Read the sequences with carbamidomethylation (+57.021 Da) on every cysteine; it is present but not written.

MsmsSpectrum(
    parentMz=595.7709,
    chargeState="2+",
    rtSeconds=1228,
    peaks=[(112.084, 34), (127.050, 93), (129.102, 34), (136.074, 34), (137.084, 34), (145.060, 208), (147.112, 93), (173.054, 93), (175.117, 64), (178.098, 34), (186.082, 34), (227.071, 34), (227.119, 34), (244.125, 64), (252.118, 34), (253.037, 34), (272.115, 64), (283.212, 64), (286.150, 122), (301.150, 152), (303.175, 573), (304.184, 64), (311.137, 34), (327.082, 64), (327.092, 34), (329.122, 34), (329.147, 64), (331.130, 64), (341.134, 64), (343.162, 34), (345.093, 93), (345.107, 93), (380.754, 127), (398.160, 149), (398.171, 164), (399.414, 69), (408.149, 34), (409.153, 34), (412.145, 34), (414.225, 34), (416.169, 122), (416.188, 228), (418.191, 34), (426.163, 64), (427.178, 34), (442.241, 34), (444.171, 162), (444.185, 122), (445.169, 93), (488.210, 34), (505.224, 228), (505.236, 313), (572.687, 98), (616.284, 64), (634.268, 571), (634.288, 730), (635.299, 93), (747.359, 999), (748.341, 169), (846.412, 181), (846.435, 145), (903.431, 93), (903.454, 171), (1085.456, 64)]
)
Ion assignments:
y1 +R: 175.117
y2 +Q: 303.175
y3 +D: 418.191
y4 +S: 505.236
y5 +E: 634.288
y6 +L: 747.359
y7 +V: 846.435
y8 +G: 903.454
b2 +DG: 173.054
b4 +N(deam)G: 345.107
b5 +V: 444.171
y2-NH3: 286.150
y4-NH3: 488.210
y5-H2O: 616.284
b4-H2O: 327.092
b5-H2O: 426.163
a2: 145.060
int GN(deam)GV: 329.147
imm. R-NH3: 112.084
y2 M+1: 304.184
b5 M+1: 445.169
y5 M+1: 635.299
Candidates:
* DGN(deam)GVLESDQR - 99%
Chemical formula: C46H75N15O22; Explained intensity: 53%; Bond coverage: 9 of 10; Neutral mass: 1189.527 Da

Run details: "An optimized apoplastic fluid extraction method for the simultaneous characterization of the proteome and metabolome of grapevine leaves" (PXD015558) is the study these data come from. Sample: Vitis vinifera. Sample details: material: leaf apoplastic fluid; extract: apoplastic proteins, methanol/ammonium acetate precipitated, in-gel trypsin digest. The proteins underwent trypsin digestion. Mass spectrometer used: TripleTOF 6600.